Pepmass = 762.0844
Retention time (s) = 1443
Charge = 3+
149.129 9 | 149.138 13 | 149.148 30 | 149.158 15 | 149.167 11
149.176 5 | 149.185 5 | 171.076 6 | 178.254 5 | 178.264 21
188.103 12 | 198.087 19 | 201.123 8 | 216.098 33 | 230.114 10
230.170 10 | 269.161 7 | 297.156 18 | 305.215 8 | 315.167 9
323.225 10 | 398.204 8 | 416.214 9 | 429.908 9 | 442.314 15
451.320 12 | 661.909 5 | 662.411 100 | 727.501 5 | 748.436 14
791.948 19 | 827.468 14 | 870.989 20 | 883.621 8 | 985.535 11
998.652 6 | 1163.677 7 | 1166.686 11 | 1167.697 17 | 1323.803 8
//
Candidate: NTVTQSASGDPEVDK[TMTpro]K[TMTpro], probability 99%
Precursor mass error: +4.8 ppm | Matched intensity: 64% | Cleavages seen: 11 of 15 | Organism: Mus musculus | Order not shown by the fragments: N1-T2, G9-D10, P11-V13
Annotated peaks: 451.320 y1, 883.621 y2, 442.314 y2(2+), 998.652 y3, 1323.803 y6, 662.411 y6(2+), 748.436 y8(2+), 791.948 y9(2+), 827.468 y10(2+), 870.989 y11(2+), 985.535 y13(2+), 216.098 b2, 315.167 b3, 416.214 b4, 198.087 b2-H2O, 297.156 b3-H2O, 398.204 b4-H2O, 188.103 a2, 201.123 int(TV), 230.114 int(TQ), 305.215 intact tag

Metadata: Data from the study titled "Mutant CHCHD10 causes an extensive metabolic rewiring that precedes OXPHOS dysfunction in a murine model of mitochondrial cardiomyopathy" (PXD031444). Derived from Mus musculus. Digestion of the proteins employed trypsin. Acquisition: HCD on Orbitrap Fusion Lumos.